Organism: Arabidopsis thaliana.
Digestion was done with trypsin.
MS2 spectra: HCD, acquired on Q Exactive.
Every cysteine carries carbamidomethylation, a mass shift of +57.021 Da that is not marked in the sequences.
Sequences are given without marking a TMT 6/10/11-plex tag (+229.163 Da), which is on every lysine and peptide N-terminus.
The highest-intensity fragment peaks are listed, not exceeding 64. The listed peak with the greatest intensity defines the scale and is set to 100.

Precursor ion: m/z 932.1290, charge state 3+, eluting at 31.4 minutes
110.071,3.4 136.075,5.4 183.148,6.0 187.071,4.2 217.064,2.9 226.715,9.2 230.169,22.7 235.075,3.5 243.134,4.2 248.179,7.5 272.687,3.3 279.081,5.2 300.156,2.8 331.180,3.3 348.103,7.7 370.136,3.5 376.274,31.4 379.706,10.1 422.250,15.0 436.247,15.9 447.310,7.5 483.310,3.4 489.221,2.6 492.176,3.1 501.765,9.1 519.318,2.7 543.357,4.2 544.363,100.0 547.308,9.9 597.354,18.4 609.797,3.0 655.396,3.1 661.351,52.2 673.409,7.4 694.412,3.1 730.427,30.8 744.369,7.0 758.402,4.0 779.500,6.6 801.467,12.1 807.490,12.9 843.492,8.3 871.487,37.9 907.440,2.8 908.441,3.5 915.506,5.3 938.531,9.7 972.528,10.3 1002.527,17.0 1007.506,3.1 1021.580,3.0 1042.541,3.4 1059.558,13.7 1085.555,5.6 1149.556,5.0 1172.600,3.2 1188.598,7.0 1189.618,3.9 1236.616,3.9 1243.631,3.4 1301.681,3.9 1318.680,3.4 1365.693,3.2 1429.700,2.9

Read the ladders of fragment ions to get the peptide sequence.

The neutral mass of the precursor (m/z 932.1290, 3+) is 2793.365 Da.

The y series is read from the C-terminus and starts from water plus a proton (19.018):
y1 376.274: +357.256 = K(+229.16)
y2 447.310: +71.036 = A
y3 544.363: +97.053 = P
y4 673.409: +129.046 = E
y5 730.427: +57.018 = G
y6 801.467: +71.040 = A
y7 915.506: +114.039 = N
y8 972.528: +57.022 = G
y9 1059.558: +87.030 = S
y10 1188.598: +129.040 = E
y11 1301.681: +113.083 = L/I
Last y ion to MH+: 1492.69 = unidentified residues

The b ions, taken from the N-terminus, build up from a proton (1.007):
b? 547.308: +546.301 = a gap that fits M + W, after taking off the terminal +229.16 (order open)
b? 661.351: +114.043 = N
b? 758.402: +97.051 = P
b? 871.487: +113.085 = L/I
b? 1002.527: +131.040 = M
b? 1149.556: +147.029 = M(+15.99)

Across the two ladders, b 1149.556 to the complement of y 1301.681: 344.14 = unidentified residues

Partial sequence: <546.301>NPLMM[Oxidation]<344.14>LESGNAGEPAK. L = Leu or Ile.

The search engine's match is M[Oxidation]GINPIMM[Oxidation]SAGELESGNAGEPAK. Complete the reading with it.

546.301: [TMT6plex]-M[Oxidation]GI, 546.304 by calculation
344.14: SAGE, 344.133 by calculation
Total: 2793.375 Da calculated, 2793.365 Da from the precursor.

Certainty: 99%
Assigned peaks:
ion	m/z
int. GE	187.07
int. M[Oxidation]S-H2O	217.06
intact tag	230.17
int. M[Oxidation]S	235.08
int. EL	243.13
y3^2	272.69
int. MM[Oxidation]	279.08
int. GEL	300.16
y1	376.27
y2	447.31
b3-CH4SO	483.31
int. PIMM[Oxidation]	489.22
a3	519.32
y3	544.36
b3	547.31
b4-CH4SO	597.35
y4-H2O	655.40
b4	661.35
y4	673.41
b5-CH4SO	694.41
y5	730.43
y13^2	744.37
b5	758.40
y6	801.47
b6-CH4SO	807.49
a6	843.49
b6	871.49
y7	915.51
b7-CH4SO	938.53
y8	972.53
b7	1002.53
y9-NH3	1042.54
y9	1059.56
b8-CH4SO	1085.56
b8	1149.56
b9-CH4SO	1172.60
y10	1188.60
y10 13C	1189.62
b10-CH4SO	1243.63
y11	1301.68
b12-CH4SO	1429.70